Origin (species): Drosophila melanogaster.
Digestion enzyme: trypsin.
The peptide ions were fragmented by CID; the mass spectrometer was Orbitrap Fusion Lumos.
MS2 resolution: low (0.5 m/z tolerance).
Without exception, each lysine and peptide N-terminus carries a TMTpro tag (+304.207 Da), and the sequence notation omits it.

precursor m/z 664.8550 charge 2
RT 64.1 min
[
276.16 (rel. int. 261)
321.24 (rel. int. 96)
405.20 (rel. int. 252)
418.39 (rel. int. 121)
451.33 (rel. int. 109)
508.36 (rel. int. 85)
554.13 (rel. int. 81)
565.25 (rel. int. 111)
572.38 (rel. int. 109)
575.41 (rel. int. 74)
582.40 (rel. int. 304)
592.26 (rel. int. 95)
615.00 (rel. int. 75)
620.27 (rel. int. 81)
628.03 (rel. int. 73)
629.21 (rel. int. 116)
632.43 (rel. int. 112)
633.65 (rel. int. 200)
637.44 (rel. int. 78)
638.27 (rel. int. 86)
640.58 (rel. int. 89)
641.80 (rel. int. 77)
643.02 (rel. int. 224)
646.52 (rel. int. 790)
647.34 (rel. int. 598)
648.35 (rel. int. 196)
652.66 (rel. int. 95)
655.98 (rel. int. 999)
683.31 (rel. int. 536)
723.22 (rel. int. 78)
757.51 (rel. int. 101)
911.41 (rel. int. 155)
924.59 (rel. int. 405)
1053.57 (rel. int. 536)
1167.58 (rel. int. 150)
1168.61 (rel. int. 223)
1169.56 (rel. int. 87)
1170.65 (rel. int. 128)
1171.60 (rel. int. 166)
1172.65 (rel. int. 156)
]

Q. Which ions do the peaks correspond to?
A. y2 276.16 | y3 405.20 | y5 683.31 | y7 911.41 | b1 418.39 | b3 646.52 | b5 924.59 | b6 1053.57 | precursor-H2O^2 655.98

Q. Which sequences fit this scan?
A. LLDYDETR (0.90)

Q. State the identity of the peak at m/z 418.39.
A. What appears at m/z 418.39 is b1, namely the first residue (L), charge 1+.